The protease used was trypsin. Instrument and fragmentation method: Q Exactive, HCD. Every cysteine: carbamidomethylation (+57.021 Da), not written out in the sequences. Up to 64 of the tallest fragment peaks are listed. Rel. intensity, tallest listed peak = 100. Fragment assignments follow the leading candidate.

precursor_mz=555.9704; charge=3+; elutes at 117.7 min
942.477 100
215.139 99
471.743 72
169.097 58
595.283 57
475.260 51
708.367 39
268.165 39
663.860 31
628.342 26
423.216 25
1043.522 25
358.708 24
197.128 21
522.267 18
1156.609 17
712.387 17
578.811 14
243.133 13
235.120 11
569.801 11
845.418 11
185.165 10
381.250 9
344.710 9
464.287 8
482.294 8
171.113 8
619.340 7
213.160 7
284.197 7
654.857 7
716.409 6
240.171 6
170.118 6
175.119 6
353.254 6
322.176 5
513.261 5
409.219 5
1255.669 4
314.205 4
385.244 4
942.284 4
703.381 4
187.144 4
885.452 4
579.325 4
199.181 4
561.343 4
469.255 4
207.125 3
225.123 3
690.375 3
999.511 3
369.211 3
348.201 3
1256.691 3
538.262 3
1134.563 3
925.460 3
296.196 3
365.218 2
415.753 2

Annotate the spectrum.
942.477 y8, 215.139 a2, 471.743 y8^2, 169.097 internal PA, 595.283 y5, 475.260 y13^3, 708.367 y6, 268.165 internal PAV, 663.860 y12^2, 628.342 y11^2, 423.216 y7^2, 1043.522 y9, 522.267 y9^2, 1156.609 y10, 712.387 y13^2, 578.811 y10^2, 243.133 b2, 235.120 internal PH, 569.801 y10-18^2, 845.418 y7, 185.165 internal VL-28, 381.250 internal IPAV, 482.294 internal PAVLT, 171.113 internal AV, 619.340 y11-18^2, 213.160 internal VL, 284.197 internal AVL, 654.857 y12-18^2, 175.119 y1, 322.176 b3-18, 513.261 y9-18^2, 409.219 y3, 1255.669 y11, 314.205 internal VLT, 385.244 internal AVLT, 703.381 y13-18^2, 207.125 internal PH-28, 225.123 b2-18, 348.201 internal PHI, 538.262 y4, 296.196 internal VLT-18

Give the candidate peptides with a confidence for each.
{"EIPAVLTPHIGEFSR": "99%"}